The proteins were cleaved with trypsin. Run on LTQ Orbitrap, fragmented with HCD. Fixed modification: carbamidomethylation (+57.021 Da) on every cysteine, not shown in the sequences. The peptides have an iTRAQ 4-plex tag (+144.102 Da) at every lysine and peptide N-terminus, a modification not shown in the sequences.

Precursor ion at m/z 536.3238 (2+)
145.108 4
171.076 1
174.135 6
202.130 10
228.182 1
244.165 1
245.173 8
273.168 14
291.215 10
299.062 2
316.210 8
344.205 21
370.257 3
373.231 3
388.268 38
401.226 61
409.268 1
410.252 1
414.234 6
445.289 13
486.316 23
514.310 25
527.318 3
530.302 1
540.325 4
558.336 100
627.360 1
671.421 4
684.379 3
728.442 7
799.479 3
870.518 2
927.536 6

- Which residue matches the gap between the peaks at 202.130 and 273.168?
  The spacing of 71.038 matches alanine (A), whose residue mass is 71.037.

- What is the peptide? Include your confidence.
  1. GAPGVTGPK - confident, 98%

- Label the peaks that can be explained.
  145.108 whole tag; 174.135 a1; 202.130 b1; 245.173 a2; 273.168 b2; 291.215 y1; 370.257 y2-H2O; 388.268 y2; 445.289 y3; 527.318 prec-H2O++; 627.360 b6; 684.379 b7; 799.479 y7; 870.518 y8

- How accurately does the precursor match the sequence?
  Since the calculated m/z is 536.3237, the error works out to +0.3 ppm.

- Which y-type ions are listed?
  y1, y2, y3, y7 and y8.

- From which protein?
  Collagen alpha-2(IV) chain (COL4A2, P08572), residues 94 to 102.